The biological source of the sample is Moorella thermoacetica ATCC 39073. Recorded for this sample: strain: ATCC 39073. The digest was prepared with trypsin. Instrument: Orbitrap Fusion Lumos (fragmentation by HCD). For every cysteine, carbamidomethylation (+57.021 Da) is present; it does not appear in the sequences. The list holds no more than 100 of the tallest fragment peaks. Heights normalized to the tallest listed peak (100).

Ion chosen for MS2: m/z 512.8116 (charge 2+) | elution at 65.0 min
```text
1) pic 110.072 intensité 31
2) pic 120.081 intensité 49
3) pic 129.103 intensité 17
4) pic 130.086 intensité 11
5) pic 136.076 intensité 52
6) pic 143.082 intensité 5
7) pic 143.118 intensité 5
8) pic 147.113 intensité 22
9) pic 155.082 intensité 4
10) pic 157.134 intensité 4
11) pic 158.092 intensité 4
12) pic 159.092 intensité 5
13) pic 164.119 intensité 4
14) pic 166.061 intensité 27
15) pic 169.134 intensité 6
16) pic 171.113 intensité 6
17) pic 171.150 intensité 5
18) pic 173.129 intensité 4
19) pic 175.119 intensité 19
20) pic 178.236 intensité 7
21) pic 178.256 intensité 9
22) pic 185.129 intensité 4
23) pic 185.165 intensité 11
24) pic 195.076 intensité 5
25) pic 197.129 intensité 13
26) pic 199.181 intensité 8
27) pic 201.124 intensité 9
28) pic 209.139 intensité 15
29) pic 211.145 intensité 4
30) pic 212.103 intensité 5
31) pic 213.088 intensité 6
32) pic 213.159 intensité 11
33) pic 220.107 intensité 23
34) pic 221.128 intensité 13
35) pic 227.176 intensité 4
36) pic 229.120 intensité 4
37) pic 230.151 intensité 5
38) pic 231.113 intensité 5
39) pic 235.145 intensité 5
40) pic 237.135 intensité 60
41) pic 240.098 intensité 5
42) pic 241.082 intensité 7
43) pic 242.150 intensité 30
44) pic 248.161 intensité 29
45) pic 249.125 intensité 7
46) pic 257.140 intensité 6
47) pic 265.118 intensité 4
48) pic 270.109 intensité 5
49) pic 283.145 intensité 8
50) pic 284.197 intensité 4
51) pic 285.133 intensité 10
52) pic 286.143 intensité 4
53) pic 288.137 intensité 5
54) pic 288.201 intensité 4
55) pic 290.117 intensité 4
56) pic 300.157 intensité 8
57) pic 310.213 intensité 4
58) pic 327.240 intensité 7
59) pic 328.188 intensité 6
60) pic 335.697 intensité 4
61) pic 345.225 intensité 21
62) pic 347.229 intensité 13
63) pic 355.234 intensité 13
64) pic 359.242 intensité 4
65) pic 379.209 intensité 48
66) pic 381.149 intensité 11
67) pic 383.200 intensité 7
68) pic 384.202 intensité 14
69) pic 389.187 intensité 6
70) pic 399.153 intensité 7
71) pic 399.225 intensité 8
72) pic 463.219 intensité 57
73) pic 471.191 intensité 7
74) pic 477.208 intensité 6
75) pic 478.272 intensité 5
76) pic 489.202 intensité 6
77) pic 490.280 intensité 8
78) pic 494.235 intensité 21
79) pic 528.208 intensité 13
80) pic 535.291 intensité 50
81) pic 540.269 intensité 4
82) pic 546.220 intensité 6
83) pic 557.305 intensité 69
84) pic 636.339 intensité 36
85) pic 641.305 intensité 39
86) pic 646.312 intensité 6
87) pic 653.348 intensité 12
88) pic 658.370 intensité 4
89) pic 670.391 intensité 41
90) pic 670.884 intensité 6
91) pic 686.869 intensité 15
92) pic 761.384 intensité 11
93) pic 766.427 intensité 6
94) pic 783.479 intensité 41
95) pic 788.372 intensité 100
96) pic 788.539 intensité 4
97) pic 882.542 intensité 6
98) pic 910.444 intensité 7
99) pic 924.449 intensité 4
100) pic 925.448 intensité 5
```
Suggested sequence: AAVILPDLGR, 0.99
Modifications: none
Molecular formula: C46H81N13O13
Precursor error: +0.9 ppm
Cleavages seen: 6 of 9
Precursor neutral mass: 1023.609 Da
Specificity: one end was not made by the enzyme
Residues whose order the peaks leave open: P6-D7, L8-G9
Fragment assignments: 143.082 = b2; 158.092 = y1-NH3; 175.119 = y1; 242.150 = b3; 327.240 = a4; 335.697 = y6²⁺; 345.225 = y3; 355.234 = b4; 557.305 = y5; 670.391 = y6; 783.479 = y7; 882.542 = y8